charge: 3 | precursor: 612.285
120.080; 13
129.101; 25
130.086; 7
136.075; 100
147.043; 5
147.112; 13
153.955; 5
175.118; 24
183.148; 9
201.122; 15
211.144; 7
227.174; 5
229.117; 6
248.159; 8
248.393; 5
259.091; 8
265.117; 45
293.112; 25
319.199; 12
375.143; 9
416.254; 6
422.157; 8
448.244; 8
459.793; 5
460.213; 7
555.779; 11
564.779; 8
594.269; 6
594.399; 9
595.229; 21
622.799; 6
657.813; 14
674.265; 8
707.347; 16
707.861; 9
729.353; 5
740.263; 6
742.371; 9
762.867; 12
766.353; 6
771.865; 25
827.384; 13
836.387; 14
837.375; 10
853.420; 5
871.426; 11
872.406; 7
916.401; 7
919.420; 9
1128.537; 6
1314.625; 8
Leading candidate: YEEVADEKEFFEATK [secure, 99%]
Modified residues: none | Elemental formula: C83H119N17O30 | Calculated monoisotopic mass: 1833.8309 Da | Protein match: Thioredoxin domain-containing protein 9 (txdc-9, Q11183) | Protein positions: 68-82 | Order taken from the database: A5-D6, E7-K8
Assignments:
m/z 136.075: Y immonium
m/z 265.117: a(2)
m/z 129.101: y(1)-H2O
m/z 293.112: b(2)
m/z 771.865: y(13) 2+
m/z 707.347: y(12) 2+
m/z 201.122: int EV-CO
m/z 836.387: y(14) 2+
m/z 657.813: y(11) 2+
m/z 120.080: F immonium
m/z 827.384: y(14)-H2O 2+
m/z 147.112: y(1)
m/z 319.199: y(3)
m/z 762.867: y(13)-H2O 2+
m/z 555.779: y(9)-H2O 2+
m/z 871.426: y(7)
m/z 742.371: y(6)
m/z 448.244: y(4)
m/z 564.779: y(9) 2+
m/z 248.159: y(2)
m/z 422.157: b(3)
m/z 259.091: int EE
m/z 1314.625: y(11)
m/z 130.086: y(1)-NH3
m/z 229.117: int EV
m/z 1128.537: y(9)
m/z 853.420: y(7)-H2O

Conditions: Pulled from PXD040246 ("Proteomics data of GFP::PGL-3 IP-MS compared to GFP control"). This sample is of Caenorhabditis elegans origin. Experimental condition: material: embryos; treatment: heat stress (26 °C); extract: GFP-Trap immunoprecipitation. Proteins were digested with trypsin. Note that the data were acquired on Orbitrap Exploris 480 with HCD fragmentation.